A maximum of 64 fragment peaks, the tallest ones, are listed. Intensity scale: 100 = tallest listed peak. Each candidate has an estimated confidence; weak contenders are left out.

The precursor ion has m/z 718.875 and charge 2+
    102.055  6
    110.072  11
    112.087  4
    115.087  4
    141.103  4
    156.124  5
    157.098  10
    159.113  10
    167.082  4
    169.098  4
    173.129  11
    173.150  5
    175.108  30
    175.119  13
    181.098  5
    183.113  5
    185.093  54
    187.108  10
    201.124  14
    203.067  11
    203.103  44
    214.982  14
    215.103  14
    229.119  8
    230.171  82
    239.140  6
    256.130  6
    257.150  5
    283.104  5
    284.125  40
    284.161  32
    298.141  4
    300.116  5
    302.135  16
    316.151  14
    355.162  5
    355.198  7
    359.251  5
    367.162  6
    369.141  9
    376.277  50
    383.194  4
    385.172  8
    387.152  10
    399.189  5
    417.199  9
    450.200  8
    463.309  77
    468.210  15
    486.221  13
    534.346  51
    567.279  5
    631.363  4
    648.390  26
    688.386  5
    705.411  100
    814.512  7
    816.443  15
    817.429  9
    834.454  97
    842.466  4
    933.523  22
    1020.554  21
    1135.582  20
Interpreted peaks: immonium E = 102.055; internal-SV-CO = 159.113; internal-SV-H2O = 169.098; internal-TV-CO = 173.129; a(2) = 175.108; internal-TV-H2O = 183.113; b(2)-H2O = 185.093; internal-SV = 187.108; internal-TV = 201.124; internal-DS = 203.067; b(2) = 203.103; internal-VD = 215.103; internal-VE = 229.119; whole tag = 230.171; internal-VDS-H2O = 284.125; b(3)-H2O = 284.161; internal-TVD-H2O = 298.141; internal-VDS = 302.135; internal-TVD = 316.151; y(1)-NH3 = 359.251; y(1) = 376.277; b(4)-H2O = 399.189; b(4) = 417.199; y(2) = 463.309; b(5)-H2O = 486.221; y(3) = 534.346; y(4)-NH3 = 631.363; y(4) = 648.390; y(5)-NH3 = 688.386; y(5) = 705.411; y(6)-H2O = 816.443; y(6)-NH3 = 817.429; y(6) = 834.454; y(7) = 933.523; y(8) = 1020.554; y(9) = 1135.582
Suggested sequence: TTVDSVEGNASK[TMT6plex]
Probability: 99%
Modifications: a TMT 6/10/11-plex tag on K12
Formula: C56[13C]4H102N15[15N]O24
Theoretical neutral mass: 1435.7357 Da
Matched intensity: 83%
Cleavages seen: 10 of 11
Measured neutral mass: 1435.735 Da

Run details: Derived from Homo sapiens. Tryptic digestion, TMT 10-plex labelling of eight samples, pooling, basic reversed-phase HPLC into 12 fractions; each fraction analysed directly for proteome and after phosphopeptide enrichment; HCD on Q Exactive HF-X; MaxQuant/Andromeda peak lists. Conditions of this sample: strain: iPSC line with NKX2-1 GFP and SFTPC tdTomato reporters; material: iPSC-derived alveolar epithelial type 2 cells; genotype: doxycycline-inducible KRAS G12D in AAVS1; extract: whole proteome; tmt mix: doxycycline vs vehicle. Protein digestion was performed with trypsin. The measurements were made on Q Exactive HF-X. Multiply charged fragments may be listed at their singly charged m/z, since the data were charge-deconvoluted.